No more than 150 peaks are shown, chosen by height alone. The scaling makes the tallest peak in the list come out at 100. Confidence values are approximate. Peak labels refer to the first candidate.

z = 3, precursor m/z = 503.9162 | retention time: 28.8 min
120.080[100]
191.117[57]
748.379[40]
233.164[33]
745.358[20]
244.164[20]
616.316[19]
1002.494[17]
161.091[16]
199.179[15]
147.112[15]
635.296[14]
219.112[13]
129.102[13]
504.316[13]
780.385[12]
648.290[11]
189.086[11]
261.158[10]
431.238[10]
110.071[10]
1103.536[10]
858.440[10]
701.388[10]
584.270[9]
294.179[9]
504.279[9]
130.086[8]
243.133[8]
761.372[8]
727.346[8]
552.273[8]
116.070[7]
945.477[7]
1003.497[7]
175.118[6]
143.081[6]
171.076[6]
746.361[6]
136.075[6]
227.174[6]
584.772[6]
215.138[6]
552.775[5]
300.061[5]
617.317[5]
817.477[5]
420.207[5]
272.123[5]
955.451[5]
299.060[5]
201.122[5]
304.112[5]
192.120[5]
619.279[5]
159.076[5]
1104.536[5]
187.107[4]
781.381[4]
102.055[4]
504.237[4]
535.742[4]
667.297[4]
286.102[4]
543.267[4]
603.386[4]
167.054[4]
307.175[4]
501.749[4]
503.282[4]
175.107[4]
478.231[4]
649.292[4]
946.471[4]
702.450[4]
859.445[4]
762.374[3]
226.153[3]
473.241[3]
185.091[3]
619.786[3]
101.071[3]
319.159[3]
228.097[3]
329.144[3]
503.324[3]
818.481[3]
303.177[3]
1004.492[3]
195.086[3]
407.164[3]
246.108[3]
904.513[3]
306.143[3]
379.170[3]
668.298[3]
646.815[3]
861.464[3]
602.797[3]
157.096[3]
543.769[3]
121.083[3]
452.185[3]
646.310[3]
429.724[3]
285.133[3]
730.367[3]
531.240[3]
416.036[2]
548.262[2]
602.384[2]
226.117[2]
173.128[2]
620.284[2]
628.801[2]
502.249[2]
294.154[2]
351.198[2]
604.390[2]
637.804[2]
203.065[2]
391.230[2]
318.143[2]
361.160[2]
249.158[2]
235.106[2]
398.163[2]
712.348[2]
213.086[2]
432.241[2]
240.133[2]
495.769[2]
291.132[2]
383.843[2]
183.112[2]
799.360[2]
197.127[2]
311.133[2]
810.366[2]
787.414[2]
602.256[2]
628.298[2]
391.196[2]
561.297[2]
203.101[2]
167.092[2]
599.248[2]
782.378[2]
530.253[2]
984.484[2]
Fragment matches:
147.112 → y1 +K
294.179 → y2 +F
431.238 → y3 +H
616.316 → y5 +GQ
745.358 → y6 +E
858.440 → y7 +L
429.724 → y7^2+
945.477 → y8 +S
473.241 → y8^2+
1002.494 → y9 +G
501.749 → y9^2+
1103.536 → y10 +T
552.273 → y10^2+
602.797 → y11^2+ +T
646.310 → y12^2+ +S
219.112 → b2 +AF
306.143 → b3 +S
129.102 → y1-H2O
130.086 → y1-NH3
727.346 → y6-H2O
984.484 → y9-H2O
543.267 → y10-H2O^2+
637.804 → y12-NH3^2+
191.117 → a2
159.076 → internal-TG
161.091 → internal-ST-CO
171.076 → internal-ST-H2O
173.128 → internal-SL-CO
175.107 → internal-TT-CO
183.112 → internal-SL-H2O
185.091 → internal-TT-H2O
189.086 → internal-ST
201.122 → internal-SL
203.101 → internal-TT
215.138 → internal-LE-CO
228.097 → internal-TGS-H2O
235.106 → internal-FS
243.133 → internal-LE
246.108 → internal-TGS
285.133 → internal-HF
452.185 → internal-EGQH
101.071 → immonium Q
102.055 → immonium E
110.071 → immonium H
120.080 → immonium F
121.083 → immonium F M+1
192.120 → a2 M+1
432.241 → y3 M+1
502.249 → y9^2+ M+1
543.769 → y10-H2O^2+ M+1
552.775 → y10^2+ M+1
617.317 → y5 M+1
646.815 → y12^2+ M+1
746.361 → y6 M+1
859.445 → y7 M+1
1003.497 → y9 M+1
1004.492 → y9 M+2
1104.536 → y10 M+1
Peptide call: AFSTTGSLEGQHFK
Confidence: 99%
Not ruled out: nothing close
Mass error: +0.5 ppm
Matched intensity: 52%
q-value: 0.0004
Measured neutral mass: 1508.727 Da

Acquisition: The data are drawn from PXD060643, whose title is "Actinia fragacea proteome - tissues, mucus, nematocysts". Organism: Actinia fragacea. Sample details: extract: SDT buffer protein extract, trypsin digest. Protein cleavage by trypsin. Instrument for these spectra: Q Exactive HF.